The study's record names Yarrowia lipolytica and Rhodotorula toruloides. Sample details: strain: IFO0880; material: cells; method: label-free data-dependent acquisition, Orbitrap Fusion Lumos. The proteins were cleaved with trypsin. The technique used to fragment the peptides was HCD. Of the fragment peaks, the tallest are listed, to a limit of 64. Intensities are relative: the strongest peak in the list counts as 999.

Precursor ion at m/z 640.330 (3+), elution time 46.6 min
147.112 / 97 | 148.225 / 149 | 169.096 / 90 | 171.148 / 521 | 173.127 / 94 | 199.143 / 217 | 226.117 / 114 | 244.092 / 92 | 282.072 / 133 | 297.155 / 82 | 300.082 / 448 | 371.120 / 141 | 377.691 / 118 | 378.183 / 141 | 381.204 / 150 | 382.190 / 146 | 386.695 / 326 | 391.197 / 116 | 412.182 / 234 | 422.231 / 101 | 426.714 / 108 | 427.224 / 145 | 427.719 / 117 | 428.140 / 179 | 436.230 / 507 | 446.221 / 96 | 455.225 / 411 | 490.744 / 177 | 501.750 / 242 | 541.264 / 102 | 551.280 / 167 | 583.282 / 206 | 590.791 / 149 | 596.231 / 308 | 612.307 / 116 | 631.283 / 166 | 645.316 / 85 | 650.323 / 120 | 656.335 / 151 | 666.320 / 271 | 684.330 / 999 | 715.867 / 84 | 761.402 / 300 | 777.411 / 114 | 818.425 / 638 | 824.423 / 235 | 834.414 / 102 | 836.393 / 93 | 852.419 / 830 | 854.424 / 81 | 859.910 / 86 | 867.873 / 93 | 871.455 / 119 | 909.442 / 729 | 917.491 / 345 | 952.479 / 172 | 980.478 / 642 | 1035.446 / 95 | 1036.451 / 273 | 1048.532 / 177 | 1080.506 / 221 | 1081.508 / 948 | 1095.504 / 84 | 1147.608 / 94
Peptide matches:
- QHHQLQVMVGPLSSETK, 90%
Elemental formula: C82H135N25O26S; Backbone bonds with an ion: 6 of 16; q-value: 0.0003; Precursor neutral mass: 1917.968 Da; Stretches of unproven order: Q1-Q6, P11-T16
Peak identities:
147.112 / 97 y1 | 148.225 / 149 ? | 169.096 / 90 ? | 171.148 / 521 ? | 173.127 / 94 ? | 199.143 / 217 ? | 226.117 / 114 ? | 244.092 / 92 ? | 282.072 / 133 ? | 297.155 / 82 ? | 300.082 / 448 ? | 371.120 / 141 ? | 377.691 / 118 b6-H2O^2+ | 378.183 / 141 b6-NH3^2+ | 381.204 / 150 y7^2+ | 382.190 / 146 ? | 386.695 / 326 b6^2+ | 391.197 / 116 ? | 412.182 / 234 ? | 422.231 / 101 ? | 426.714 / 108 ? | 427.224 / 145 b7-H2O^2+ | 427.719 / 117 b7-NH3^2+ | 428.140 / 179 ? | 436.230 / 507 b7^2+ | 446.221 / 96 y4-H2O | 455.225 / 411 ? | 490.744 / 177 ? | 501.750 / 242 b8^2+ | 541.264 / 102 ? | 551.280 / 167 b9^2+ | 583.282 / 206 ? | 590.791 / 149 ? | 596.231 / 308 ? | 612.307 / 116 ? | 631.283 / 166 ? | 645.316 / 85 ? | 650.323 / 120 ? | 656.335 / 151 ? | 666.320 / 271 ? | 684.330 / 999 ? | 715.867 / 84 ? | 761.402 / 300 y7 | 777.411 / 114 ? | 818.425 / 638 y8 | 824.423 / 235 ? | 834.414 / 102 ? | 836.393 / 93 ? | 852.419 / 830 ? | 854.424 / 81 b7-NH3 | 859.910 / 86 ? | 867.873 / 93 ? | 871.455 / 119 b7 | 909.442 / 729 ? | 917.491 / 345 y9 | 952.479 / 172 ? | 980.478 / 642 ? | 1035.446 / 95 ? | 1036.451 / 273 ? | 1048.532 / 177 y10 | 1080.506 / 221 ? | 1081.508 / 948 ? | 1095.504 / 84 ? | 1147.608 / 94 y11